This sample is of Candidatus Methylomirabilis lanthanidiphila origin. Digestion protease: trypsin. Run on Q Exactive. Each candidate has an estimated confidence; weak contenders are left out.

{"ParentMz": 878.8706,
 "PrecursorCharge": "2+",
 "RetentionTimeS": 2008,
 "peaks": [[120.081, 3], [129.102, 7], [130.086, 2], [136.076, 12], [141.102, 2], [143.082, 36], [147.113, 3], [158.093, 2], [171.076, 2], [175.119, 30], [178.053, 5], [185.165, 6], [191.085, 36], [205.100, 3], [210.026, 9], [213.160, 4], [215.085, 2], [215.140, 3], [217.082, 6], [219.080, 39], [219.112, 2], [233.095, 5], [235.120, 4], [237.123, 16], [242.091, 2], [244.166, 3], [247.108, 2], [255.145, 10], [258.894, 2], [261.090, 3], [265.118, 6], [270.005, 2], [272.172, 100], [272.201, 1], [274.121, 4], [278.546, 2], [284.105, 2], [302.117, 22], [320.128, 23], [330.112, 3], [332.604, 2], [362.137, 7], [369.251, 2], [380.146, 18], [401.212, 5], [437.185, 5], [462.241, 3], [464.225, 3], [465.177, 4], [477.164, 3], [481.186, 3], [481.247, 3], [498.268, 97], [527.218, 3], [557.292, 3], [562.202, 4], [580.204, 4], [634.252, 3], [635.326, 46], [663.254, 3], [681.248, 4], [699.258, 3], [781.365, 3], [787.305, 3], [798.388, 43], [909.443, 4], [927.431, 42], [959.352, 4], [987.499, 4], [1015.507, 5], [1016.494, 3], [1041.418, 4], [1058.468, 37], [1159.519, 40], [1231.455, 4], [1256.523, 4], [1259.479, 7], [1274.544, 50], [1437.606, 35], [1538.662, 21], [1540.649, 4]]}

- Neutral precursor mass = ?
  M = (m/z − 1.00728) × 2 = 1755.727 Da.

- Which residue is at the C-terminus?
  Arginine (R)

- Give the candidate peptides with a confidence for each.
  SMTYDTMEYHPEPR (almost certain)

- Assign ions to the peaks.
  272.172 (y2), 498.268 (y4), 1274.544 (y10), 635.326 (y5), 798.388 (y6), 927.431 (y7), 1159.519 (y9), 219.080 (b2), 1058.468 (y8), 191.085 (a2), 1437.606 (y11), 175.119 (y1), 320.128 (b3), 302.117 (b3-18), 1538.662 (y12), 380.146 (int TYD), 237.123 (int TY-28), 136.076 (imm Y), 255.145 (y2-17), 362.137 (int TME), 1259.479 (b10), 265.118 (int TY), 217.082 (int DT), 233.095 (int MT), 401.212 (y3), 465.177 (b4-18), 1256.523 (y10-18), 580.204 (b5-18), 681.248 (b6-18), 235.120 (int HP), 959.352 (b8), 781.365 (y6-17), 205.100 (int MT-28), 699.258 (b6), 261.090 (int ME), 477.164 (int DTME), 464.225 (y7(2+)), 481.247 (y4-17), 215.085 (int MT-18), 158.093 (y1-17), 247.108 (int TY-18)

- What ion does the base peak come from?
  Assignment for m/z 272.172: y2, i.e. the last 2 residues (PR), charge 1+.

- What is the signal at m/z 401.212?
  The ion y3 gives the peak at m/z 401.212; it corresponds to the last 3 residues (EPR), charge 1+.

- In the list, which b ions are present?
  b2, b3, b6, b8 and b10.

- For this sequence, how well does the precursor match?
  The expected m/z is 878.8689, making the error +1.9 ppm.